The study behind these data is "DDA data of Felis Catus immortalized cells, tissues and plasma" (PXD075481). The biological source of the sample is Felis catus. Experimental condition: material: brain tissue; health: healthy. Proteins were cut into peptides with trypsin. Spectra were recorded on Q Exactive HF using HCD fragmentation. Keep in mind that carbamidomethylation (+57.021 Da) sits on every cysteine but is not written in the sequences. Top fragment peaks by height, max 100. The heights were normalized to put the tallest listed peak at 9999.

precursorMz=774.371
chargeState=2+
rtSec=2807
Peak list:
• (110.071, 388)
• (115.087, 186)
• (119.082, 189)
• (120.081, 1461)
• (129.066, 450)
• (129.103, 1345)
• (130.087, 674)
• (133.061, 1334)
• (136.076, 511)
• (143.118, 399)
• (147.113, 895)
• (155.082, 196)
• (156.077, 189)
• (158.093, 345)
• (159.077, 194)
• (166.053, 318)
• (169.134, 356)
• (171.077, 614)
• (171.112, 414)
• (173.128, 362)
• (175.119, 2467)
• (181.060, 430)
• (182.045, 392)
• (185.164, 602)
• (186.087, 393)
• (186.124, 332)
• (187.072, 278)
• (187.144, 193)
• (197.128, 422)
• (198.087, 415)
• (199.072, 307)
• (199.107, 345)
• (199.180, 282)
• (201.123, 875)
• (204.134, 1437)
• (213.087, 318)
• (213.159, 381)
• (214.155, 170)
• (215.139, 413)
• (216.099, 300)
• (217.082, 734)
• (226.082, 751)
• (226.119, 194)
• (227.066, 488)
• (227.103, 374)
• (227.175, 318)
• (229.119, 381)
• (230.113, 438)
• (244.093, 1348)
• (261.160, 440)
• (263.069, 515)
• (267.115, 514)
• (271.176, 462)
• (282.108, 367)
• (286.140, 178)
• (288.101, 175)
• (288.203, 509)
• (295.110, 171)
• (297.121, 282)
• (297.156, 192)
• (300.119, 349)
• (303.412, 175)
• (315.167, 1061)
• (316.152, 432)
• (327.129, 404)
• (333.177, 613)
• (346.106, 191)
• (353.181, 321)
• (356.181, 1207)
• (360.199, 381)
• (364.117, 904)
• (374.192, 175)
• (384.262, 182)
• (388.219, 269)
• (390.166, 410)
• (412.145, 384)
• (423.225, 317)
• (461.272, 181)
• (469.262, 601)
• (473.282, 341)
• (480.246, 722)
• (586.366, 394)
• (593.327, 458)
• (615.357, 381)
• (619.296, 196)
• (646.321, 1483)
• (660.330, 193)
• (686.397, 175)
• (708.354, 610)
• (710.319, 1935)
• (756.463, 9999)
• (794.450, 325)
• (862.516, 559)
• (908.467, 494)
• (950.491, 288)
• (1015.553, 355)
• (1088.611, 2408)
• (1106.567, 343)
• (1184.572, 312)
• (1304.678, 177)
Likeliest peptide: DQTDPEYLLLGQR - 90%
Modified residues: none
Molecular formula: C67H106N18O24
Monoisotopic mass: 1546.7627 Da
Share of listed intensity explained: 19%
Bonds covered: 7 of 12
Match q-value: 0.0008
From protein: Spectrin beta chain (SPTB, A0ABI8ABE0)
Location: 1130-1142
Organism: Felis catus
Explained peaks:
175.12  y1
1088.61  y9
244.09  b2
226.08  b2-H2O
708.35  y12-NH3^2
862.52  y7
136.08  Imm-Y
227.07  b2-NH3
327.13  b3-H2O
586.37  y5
360.20  y3
158.09  y1-NH3
473.28  y4
216.10  a2
1304.68  y11
Further peaks fit a co-eluting peptide: TDM(ox)FQTVDLFEGK (2+), giving y1 147.11, y2 204.13, b2 217.08, y3 333.18, b3 364.12, y4 480.25, y5 593.33, y8 908.47